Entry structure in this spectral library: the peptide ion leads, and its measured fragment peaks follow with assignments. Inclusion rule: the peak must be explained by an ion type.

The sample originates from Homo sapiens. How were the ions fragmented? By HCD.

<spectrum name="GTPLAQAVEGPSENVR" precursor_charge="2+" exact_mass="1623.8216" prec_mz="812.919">
<peaks>
  <ion mz="369.212" RelativeIntensity="5" label="b4+"/>
  <ion mz="388.229" RelativeIntensity="6" label="y3+"/>
  <ion mz="410.241" RelativeIntensity="8" label="internal-PLAQ"/>
  <ion mz="422.240" RelativeIntensity="8" label="b5-H2O+"/>
  <ion mz="440.255" RelativeIntensity="9" label="b5+"/>
  <ion mz="621.340" RelativeIntensity="8" label="b7-H2O+"/>
  <ion mz="639.351" RelativeIntensity="9" label="b7+"/>
  <ion mz="701.361" RelativeIntensity="28" label="y6+"/>
  <ion mz="720.406" RelativeIntensity="11" label="b8-H2O+"/>
  <ion mz="733.887" RelativeIntensity="100" label="y14++"/>
  <ion mz="738.417" RelativeIntensity="22" label="b8+"/>
  <ion mz="758.383" RelativeIntensity="79" label="y7+"/>
  <ion mz="803.917" RelativeIntensity="11" label="precursor-H2O++"/>
  <ion mz="804.416" RelativeIntensity="31" label="precursor-NH3++"/>
  <ion mz="849.446" RelativeIntensity="8" label="b9-H2O+"/>
  <ion mz="867.464" RelativeIntensity="20" label="b9+"/>
  <ion mz="887.423" RelativeIntensity="55" label="y8+"/>
  <ion mz="986.502" RelativeIntensity="39" label="y9+"/>
  <ion mz="1057.536" RelativeIntensity="36" label="y10+"/>
  <ion mz="1185.586" RelativeIntensity="31" label="y11+"/>
  <ion mz="1256.606" RelativeIntensity="9" label="y12+"/>
</peaks>
</spectrum>
Probability: 99%

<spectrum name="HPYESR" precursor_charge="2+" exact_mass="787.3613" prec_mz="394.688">
<peaks>
  <ion mz="110.072" RelativeIntensity="86" label="Imm-H"/>
  <ion mz="112.088" RelativeIntensity="1" label="Imm-R-NH3"/>
  <ion mz="136.076" RelativeIntensity="5" label="Imm-Y"/>
  <ion mz="158.093" RelativeIntensity="2" label="y1-NH3+"/>
  <ion mz="175.119" RelativeIntensity="12" label="y1+"/>
  <ion mz="207.126" RelativeIntensity="2" label="a2+"/>
  <ion mz="217.109" RelativeIntensity="1" label="b2-H2O+"/>
  <ion mz="233.129" RelativeIntensity="9" label="internal-PY-CO"/>
  <ion mz="235.119" RelativeIntensity="17" label="b2+"/>
  <ion mz="245.125" RelativeIntensity="2" label="y2-NH3+"/>
  <ion mz="261.123" RelativeIntensity="4" label="internal-PY"/>
  <ion mz="262.151" RelativeIntensity="29" label="y2+"/>
  <ion mz="326.159" RelativeIntensity="27" label="y5++"/>
  <ion mz="373.184" RelativeIntensity="1" label="y3-H2O+"/>
  <ion mz="380.173" RelativeIntensity="10" label="b3-H2O+"/>
  <ion mz="385.683" RelativeIntensity="44" label="precursor-H2O++"/>
  <ion mz="390.166" RelativeIntensity="4" label="internal-PYE"/>
  <ion mz="391.195" RelativeIntensity="10" label="y3+"/>
  <ion mz="509.220" RelativeIntensity="1" label="b4-H2O+"/>
  <ion mz="527.227" RelativeIntensity="2" label="b4+"/>
  <ion mz="554.259" RelativeIntensity="26" label="y4+"/>
  <ion mz="633.300" RelativeIntensity="5" label="y5-H2O+"/>
  <ion mz="634.286" RelativeIntensity="6" label="y5-NH3+"/>
  <ion mz="651.310" RelativeIntensity="100" label="y5+"/>
</peaks>
</spectrum>
Probability: 99%

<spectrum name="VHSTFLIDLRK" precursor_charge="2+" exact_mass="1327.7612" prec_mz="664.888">
<peaks>
  <ion mz="110.072" RelativeIntensity="32" label="Imm-H"/>
  <ion mz="120.081" RelativeIntensity="3" label="Imm-F"/>
  <ion mz="207.088" RelativeIntensity="3" label="internal-HS-H2O"/>
  <ion mz="209.140" RelativeIntensity="16" label="a2+"/>
  <ion mz="225.098" RelativeIntensity="12" label="internal-HS"/>
  <ion mz="237.135" RelativeIntensity="100" label="b2+"/>
  <ion mz="270.192" RelativeIntensity="5" label="internal-LR"/>
  <ion mz="303.214" RelativeIntensity="3" label="y2+"/>
  <ion mz="306.156" RelativeIntensity="12" label="b3-H2O+"/>
  <ion mz="324.168" RelativeIntensity="12" label="b3+"/>
  <ion mz="398.288" RelativeIntensity="2" label="y3-H2O+"/>
  <ion mz="399.272" RelativeIntensity="3" label="y3-NH3+"/>
  <ion mz="407.204" RelativeIntensity="4" label="b4-H2O+"/>
  <ion mz="416.298" RelativeIntensity="82" label="y3+"/>
  <ion mz="449.240" RelativeIntensity="2" label="internal-STFL"/>
  <ion mz="531.325" RelativeIntensity="7" label="y4+"/>
  <ion mz="554.276" RelativeIntensity="3" label="b5-H2O+"/>
  <ion mz="572.285" RelativeIntensity="3" label="b5+"/>
  <ion mz="606.347" RelativeIntensity="3" label="y10-H2O++"/>
  <ion mz="644.409" RelativeIntensity="6" label="y5+"/>
  <ion mz="655.883" RelativeIntensity="2" label="precursor-H2O++"/>
  <ion mz="667.356" RelativeIntensity="3" label="b6-H2O+"/>
  <ion mz="685.367" RelativeIntensity="4" label="b6+"/>
  <ion mz="757.493" RelativeIntensity="11" label="y6+"/>
  <ion mz="895.472" RelativeIntensity="4" label="b8-H2O+"/>
  <ion mz="904.563" RelativeIntensity="11" label="y7+"/>
  <ion mz="913.480" RelativeIntensity="3" label="b8+"/>
  <ion mz="987.600" RelativeIntensity="4" label="y8-H2O+"/>
  <ion mz="1005.610" RelativeIntensity="24" label="y8+"/>
  <ion mz="1074.631" RelativeIntensity="12" label="y9-H2O+"/>
  <ion mz="1092.642" RelativeIntensity="70" label="y9+"/>
</peaks>
</spectrum>
Probability: 99%